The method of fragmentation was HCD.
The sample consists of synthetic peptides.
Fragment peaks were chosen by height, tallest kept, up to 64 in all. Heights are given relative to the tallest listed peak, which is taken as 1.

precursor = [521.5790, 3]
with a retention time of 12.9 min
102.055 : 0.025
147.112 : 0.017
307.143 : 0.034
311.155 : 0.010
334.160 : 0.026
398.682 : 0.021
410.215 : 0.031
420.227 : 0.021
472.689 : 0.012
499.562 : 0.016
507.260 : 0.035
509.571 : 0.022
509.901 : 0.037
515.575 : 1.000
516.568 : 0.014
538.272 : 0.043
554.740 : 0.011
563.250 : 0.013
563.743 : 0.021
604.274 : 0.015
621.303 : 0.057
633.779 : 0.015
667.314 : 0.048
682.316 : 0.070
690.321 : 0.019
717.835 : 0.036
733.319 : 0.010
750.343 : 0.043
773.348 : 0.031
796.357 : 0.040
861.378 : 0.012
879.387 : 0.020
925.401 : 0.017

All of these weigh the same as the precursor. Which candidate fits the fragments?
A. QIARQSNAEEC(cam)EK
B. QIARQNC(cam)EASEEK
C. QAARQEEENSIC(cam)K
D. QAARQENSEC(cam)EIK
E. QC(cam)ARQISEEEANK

Option: C; peptide: QAARQEEENSIC(cam)K.

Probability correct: 99%
Labelled peaks: 102.055 -> imm E, 147.112 -> y1+, 307.143 -> y2+, 311.155 -> y5++, 334.160 -> b6-NH3++, 398.682 -> b7-NH3++, 410.215 -> b4-NH3+, 420.227 -> y3+, 507.260 -> y4+, 515.575 -> prec-H2O+++, 538.272 -> b5-NH3+, 563.250 -> b10-H2O++, 563.743 -> b10-NH3++, 604.274 -> y5-NH3+, 621.303 -> y5+, 667.314 -> b6-NH3+, 682.316 -> y11++, 717.835 -> y12++, 733.319 -> y6-NH3+, 750.343 -> y6+, 796.357 -> b7-NH3+, 861.378 -> y7-H2O+, 879.387 -> y7+, 925.401 -> b8-NH3+